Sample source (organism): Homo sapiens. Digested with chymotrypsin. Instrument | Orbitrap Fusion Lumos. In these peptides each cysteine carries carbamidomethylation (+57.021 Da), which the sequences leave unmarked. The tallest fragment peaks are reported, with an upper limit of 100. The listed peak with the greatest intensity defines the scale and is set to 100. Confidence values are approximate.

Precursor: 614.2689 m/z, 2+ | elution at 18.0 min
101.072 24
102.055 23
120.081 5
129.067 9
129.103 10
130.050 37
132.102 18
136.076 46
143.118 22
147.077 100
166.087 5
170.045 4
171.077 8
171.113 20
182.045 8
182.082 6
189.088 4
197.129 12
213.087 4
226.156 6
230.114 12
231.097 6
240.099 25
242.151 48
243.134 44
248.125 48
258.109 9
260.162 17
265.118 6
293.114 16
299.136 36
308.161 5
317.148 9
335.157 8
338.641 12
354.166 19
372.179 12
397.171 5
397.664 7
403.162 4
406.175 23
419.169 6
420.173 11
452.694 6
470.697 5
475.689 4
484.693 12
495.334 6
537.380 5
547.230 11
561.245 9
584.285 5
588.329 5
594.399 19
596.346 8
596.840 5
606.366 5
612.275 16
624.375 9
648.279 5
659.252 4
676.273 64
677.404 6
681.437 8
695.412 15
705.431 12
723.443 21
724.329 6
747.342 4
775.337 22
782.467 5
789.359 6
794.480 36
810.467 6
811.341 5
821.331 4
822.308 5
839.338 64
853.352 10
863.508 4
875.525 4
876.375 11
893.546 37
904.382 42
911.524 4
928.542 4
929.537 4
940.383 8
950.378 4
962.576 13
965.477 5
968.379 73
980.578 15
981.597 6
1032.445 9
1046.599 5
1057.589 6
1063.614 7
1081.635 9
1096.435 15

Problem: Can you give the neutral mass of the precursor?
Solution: Taking the proton mass 1.00728 off the m/z and then multiplying by 2 gives 1226.523 Da.

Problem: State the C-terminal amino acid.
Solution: Leucine or isoleucine, written L/I.

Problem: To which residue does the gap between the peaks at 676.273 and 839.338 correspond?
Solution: The spacing of 163.065 matches tyrosine (Y), whose residue mass is 163.063.

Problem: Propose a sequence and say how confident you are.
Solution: DM[Oxidation]RQEYEQL
Reliability: 99%

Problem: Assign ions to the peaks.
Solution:
imm Q 101.07
imm E 102.06
y1 132.10
imm Y 136.08
y2-H2O 242.15
y2-NH3 243.13
y2 260.16
b5 2+ 338.64
y3-NH3 372.18
b3 419.17
b6 2+ 420.17
b7-H2O 2+ 475.69
b7 2+ 484.69
b4 547.23
int(M[Oxidation]RQE) 561.25
b5-CH4SO 612.28
a5 648.28
b5-NH3 659.25
b5 676.27
b6-CH4SO 775.34
a6 811.34
b6-H2O 821.33
b6-NH3 822.31
b6 839.34
b7-CH4SO 904.38
a7 940.38
b7-H2O 950.38
y7 965.48
b7 968.38
b8-CH4SO 1032.45
b8 1096.44

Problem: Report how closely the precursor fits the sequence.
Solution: That is an error of -0.4 ppm, since the calculated m/z is 614.2692.

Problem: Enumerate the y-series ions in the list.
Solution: y1, y2 and y7.